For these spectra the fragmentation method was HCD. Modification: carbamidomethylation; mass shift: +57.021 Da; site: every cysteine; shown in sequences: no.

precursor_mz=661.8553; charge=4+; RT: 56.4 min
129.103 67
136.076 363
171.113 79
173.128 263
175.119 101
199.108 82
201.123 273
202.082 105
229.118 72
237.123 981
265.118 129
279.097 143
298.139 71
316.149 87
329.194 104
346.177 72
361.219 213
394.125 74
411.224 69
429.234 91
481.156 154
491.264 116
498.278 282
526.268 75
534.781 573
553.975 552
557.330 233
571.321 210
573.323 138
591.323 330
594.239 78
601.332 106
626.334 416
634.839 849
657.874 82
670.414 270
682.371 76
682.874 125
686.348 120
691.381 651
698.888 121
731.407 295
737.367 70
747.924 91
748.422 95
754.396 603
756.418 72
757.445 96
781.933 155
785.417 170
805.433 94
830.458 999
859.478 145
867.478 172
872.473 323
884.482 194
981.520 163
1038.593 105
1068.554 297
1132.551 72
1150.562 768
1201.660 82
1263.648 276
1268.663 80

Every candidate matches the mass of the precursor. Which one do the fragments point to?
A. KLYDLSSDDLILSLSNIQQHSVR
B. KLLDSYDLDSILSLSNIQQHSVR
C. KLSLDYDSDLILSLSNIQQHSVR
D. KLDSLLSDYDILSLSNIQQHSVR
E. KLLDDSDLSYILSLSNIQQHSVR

D, i.e. KLDSLLSDYDILSLSNIQQHSVR. Matched b and y ions stand at 17 for A, 18 for B, 18 for C, 22 for D and 17 for E.

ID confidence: 0.99
Ions assigned: 136.076 is imm. Y, 173.128 is int(SL-CO), 175.119 is y1, 201.123 is int(SL), 202.082 is int(SN), 229.118 is int(LD), 279.097 is int(DY), 298.139 is int(LDS-H2O), 316.149 is int(LDS), 361.219 is y3, 394.125 is int(DYD), 429.234 is int(LDSL), 481.156 is int(SDYD), 491.264 is y8++, 498.278 is y4, 526.268 is y9-NH3++, 534.781 is y9++, 557.330 is b5, 591.323 is y10++, 626.334 is y5, 634.839 is y11++, 670.414 is b6, 682.371 is y12-H2O++, 682.874 is y12-NH3++, 691.381 is y12++, 737.367 is y6-NH3, 747.924 is y13++, 748.422 is y13++ isotope, 754.396 is y6, 757.445 is b7, 805.433 is y14++, 867.478 is y7, 872.473 is b8, 981.520 is y8, 1068.554 is y9, 1132.551 is b10-H2O, 1150.562 is b10, 1263.648 is b11, 1268.663 is y11